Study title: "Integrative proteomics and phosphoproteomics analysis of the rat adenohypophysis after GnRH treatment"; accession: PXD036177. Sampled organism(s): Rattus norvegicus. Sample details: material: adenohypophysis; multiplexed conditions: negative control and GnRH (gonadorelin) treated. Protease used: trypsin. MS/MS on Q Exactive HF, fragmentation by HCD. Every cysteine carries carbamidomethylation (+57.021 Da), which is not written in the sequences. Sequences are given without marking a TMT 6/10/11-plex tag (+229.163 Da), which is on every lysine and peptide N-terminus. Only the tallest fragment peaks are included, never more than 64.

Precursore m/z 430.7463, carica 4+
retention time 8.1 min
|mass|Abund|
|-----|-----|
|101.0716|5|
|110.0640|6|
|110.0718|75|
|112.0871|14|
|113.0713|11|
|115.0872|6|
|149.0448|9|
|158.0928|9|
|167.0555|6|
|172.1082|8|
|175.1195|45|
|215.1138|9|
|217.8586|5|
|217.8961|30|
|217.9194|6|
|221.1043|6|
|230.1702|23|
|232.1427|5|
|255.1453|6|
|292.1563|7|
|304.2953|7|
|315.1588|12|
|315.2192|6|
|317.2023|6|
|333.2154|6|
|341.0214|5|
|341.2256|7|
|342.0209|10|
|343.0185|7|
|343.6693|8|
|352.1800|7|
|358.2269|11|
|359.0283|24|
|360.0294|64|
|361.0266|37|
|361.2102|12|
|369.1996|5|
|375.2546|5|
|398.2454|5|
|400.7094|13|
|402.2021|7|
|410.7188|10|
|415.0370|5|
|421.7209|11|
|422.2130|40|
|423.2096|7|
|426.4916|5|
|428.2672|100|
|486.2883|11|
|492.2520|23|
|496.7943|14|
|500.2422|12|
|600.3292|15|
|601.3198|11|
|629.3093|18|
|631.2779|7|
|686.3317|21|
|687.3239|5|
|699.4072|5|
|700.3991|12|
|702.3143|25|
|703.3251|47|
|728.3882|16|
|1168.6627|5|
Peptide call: QQNQHPEKPR
Confidence: 0.99
Mods: only the fixed ones; Precursor error: -1.2 ppm; Cleavages seen: 7 of 9; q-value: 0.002; Protein match: Pericentriolar material 1 (Pcm1, A0A8I5ZUW5); Organism: Rattus norvegicus; Precursor neutral mass: 1718.956 Da; Order not fixed by the main ion series: P6-E7, K8-P9
Annotation: 428.2672: y5 2+; 110.0718: immonium H; 175.1195: y1; 230.1702: tag ion; 728.3882: b4; 600.3292: b3; 496.7943: y6 2+; 112.0871: immonium R-NH3; 700.3991: a4; 486.2883: b2; 358.2269: b1; 158.0928: y1-NH3; 315.2192: y3 2+; 255.1453: y2-NH3; 426.4916: precursor-NH3 4+; 101.0716: immonium Q